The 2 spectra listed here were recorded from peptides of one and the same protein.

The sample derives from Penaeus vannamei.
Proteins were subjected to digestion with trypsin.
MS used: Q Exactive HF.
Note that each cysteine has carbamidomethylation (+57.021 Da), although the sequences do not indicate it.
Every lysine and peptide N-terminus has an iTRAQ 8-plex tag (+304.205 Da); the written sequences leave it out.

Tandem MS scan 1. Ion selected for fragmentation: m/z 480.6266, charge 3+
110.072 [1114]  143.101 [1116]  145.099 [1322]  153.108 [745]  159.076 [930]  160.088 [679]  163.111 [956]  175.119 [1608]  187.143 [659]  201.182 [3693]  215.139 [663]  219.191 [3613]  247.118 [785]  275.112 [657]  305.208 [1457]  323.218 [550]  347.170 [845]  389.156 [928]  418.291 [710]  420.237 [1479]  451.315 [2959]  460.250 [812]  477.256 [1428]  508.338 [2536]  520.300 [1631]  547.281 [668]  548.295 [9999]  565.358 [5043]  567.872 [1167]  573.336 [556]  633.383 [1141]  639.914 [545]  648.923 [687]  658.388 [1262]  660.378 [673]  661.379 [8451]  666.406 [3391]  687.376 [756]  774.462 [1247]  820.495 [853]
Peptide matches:
  DGAIITGGK (confident, 99%)
Peak assignments: 159.08 (int TG) | 187.14 (int IT-CO) | 215.14 (int IT) | 305.21 (intact tag) | 420.24 (b1) | 451.32 (y1) | 477.26 (b2) | 508.34 (y2) | 520.30 (a3) | 548.30 (b3) | 565.36 (y3) | 633.38 (a4) | 661.38 (b4) | 666.41 (y4) | 774.46 (b5)

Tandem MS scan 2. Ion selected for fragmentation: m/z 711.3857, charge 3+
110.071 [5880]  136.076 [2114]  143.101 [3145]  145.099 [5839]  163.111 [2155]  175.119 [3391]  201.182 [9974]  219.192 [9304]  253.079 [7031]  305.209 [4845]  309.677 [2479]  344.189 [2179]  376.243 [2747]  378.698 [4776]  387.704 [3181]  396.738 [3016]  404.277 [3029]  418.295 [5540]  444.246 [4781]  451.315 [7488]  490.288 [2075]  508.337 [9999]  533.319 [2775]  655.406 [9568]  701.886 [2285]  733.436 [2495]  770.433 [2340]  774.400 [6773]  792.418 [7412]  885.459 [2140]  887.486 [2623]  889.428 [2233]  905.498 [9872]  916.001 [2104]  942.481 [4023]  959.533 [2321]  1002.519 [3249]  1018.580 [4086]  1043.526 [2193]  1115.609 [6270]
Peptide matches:
  ANQSSLLATGDDFGK (confident, 99%)
Peak assignments: 305.21 (intact tag) | 451.32 (y1) | 490.29 (b2) | 508.34 (y2) | 655.41 (y3) | 770.43 (y4) | 774.40 (b5-H2O) | 792.42 (b5) | 885.46 (y5) | 887.49 (b6-H2O) | 905.50 (b6) | 942.48 (y6) | 1018.58 (b7) | 1043.53 (y7)

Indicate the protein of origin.
Echinoderm microtubule-associated protein-like 1 (C7M84_007343, A0A3R7QC40).

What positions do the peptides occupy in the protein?
DGAIITGGK (540-548), ANQSSLLATGDDFGK (817-831).

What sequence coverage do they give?
covered=24; length=939 residues; coverage=3%